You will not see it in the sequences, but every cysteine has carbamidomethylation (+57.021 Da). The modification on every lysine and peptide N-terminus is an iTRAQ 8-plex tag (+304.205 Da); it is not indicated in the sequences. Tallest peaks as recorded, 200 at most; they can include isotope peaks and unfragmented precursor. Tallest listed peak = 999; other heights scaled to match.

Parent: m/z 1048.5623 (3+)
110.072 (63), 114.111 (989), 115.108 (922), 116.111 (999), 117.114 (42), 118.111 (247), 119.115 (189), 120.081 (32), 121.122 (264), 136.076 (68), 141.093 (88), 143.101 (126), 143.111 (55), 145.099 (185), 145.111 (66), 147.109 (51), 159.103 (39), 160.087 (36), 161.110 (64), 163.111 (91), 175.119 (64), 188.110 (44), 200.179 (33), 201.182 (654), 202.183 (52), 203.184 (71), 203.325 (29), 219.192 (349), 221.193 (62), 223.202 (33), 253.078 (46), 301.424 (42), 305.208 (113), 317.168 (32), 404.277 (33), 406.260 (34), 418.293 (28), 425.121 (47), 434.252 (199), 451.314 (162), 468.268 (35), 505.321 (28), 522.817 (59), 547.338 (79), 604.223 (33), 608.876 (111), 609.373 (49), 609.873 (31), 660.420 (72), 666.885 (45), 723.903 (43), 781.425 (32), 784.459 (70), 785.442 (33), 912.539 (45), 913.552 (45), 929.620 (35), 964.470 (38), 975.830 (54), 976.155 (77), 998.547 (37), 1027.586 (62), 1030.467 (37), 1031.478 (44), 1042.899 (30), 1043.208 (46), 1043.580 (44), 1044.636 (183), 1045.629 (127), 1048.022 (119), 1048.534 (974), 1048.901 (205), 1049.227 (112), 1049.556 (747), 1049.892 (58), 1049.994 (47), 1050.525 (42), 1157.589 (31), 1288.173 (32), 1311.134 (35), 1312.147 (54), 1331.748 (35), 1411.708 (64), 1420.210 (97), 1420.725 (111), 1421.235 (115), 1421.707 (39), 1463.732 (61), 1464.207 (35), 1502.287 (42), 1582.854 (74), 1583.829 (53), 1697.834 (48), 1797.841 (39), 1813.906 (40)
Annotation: 116.111 tag reporter, 114.111 tag reporter, 115.108 tag reporter, 121.122 tag reporter, 118.111 tag reporter, 434.252 b1+, 119.115 tag reporter, 1044.636 b6+, 451.314 y1+, 608.876 y5++, 547.338 b2+, 1582.854 b10+, 660.420 b3+, 784.459 y4+, 136.076 Imm-Y, 522.817 b6++, 609.373 y5++ 13C, 1697.834 b11+, 723.903 y7++, 1050.525 y12++, 117.114 tag reporter, 964.470 b13++, 929.620 b5+, 406.260 a1+, 781.425 y8++, 609.873 y5++ 13C2, 1042.899 prec-NH3+++
Ranking:
#1 ELIIRDPYYDDDDKGFEK - very strong, 99%
Formula: C121[13C]21H219N32[15N]3O44; Precursor mass error: +1.9 ppm; Share of listed intensity explained: 44%; Source protein: Low molecular weight phosphotyrosine protein phosphatase (C7M84_015444, A0A3R7LWP6); Observed mass: 3142.665 Da

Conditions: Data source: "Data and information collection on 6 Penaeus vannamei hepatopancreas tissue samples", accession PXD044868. The sample was taken from Penaeus vannamei. Conditions of this sample: material: hepatopancreas; treatment: white spot syndrome virus infection; time: 12 h post infection. Digestion was done with trypsin. Data were collected on Q Exactive HF.